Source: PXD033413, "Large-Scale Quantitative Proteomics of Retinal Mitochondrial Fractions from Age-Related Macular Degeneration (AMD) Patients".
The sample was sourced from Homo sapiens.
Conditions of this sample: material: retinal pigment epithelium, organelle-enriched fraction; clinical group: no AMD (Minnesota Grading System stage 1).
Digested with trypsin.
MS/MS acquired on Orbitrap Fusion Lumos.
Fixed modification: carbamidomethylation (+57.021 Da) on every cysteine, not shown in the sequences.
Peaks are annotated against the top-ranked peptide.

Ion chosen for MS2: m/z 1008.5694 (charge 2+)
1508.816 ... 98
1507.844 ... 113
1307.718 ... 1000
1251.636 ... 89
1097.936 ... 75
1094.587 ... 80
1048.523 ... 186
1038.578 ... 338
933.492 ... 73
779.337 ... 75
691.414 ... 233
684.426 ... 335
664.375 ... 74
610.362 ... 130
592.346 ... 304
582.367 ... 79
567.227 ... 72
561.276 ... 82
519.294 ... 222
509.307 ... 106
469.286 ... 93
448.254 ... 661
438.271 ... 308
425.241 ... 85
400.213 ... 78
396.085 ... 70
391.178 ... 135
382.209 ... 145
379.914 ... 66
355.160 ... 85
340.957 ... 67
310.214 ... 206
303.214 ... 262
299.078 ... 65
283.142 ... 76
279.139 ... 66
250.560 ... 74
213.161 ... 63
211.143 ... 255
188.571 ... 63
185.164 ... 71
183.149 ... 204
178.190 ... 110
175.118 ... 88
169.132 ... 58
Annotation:
- y6, 684.426
- y9 +PEQ, 1038.578
- y12 +PAT, 1307.718
- y14 +TV, 1507.844
- b2 +PL, 211.143
- b3 +V, 310.214
- b4 +Q, 438.271
- b5 +A, 509.307
- b6 +T, 610.362
- b6-H2O, 592.346
- b7-H2O, 691.414
- a2, 183.149
- int LV-CO, 185.164
- int LV, 213.161
- int PEQ, 355.160
- int PVLD, 425.241
Match: PLVQATVPATPEQPVLDLK - 90%
PTMs: none | Molecular formula: C92H154N22O28 | Calculated mass: 2015.1303 Da | Precursor error: -3.0 ppm | Matched intensity: 53%